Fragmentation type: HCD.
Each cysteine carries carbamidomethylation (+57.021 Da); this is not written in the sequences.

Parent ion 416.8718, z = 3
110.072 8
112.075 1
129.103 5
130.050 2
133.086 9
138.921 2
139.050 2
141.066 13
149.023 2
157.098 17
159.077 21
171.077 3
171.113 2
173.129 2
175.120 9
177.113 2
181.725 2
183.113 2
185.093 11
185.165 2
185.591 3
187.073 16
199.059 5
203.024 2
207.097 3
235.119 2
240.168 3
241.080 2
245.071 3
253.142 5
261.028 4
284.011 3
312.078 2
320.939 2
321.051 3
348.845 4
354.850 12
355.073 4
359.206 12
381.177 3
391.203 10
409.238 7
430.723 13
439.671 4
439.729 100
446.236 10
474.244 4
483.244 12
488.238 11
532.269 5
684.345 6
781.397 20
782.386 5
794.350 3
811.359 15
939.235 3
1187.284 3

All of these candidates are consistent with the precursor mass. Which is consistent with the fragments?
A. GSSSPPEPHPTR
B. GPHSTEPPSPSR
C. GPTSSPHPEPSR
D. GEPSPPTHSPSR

Selected: D, GEPSPPTHSPSR.

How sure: very high, 99%
Ion assignments: 439.729 is y(8) 2+, 159.077 is a(2), 781.397 is y(7), 157.098 is int. PS-CO, 187.073 is b(2), 430.723 is y(8)-H2O 2+, 359.206 is y(3), 483.244 is y(9) 2+, 354.850 is y(10) 3+, 185.093 is int. PS, 446.236 is y(4), 391.203 is y(7) 2+, 175.120 is y(1), 110.072 is imm H, 684.345 is y(6), 474.244 is y(9)-H2O 2+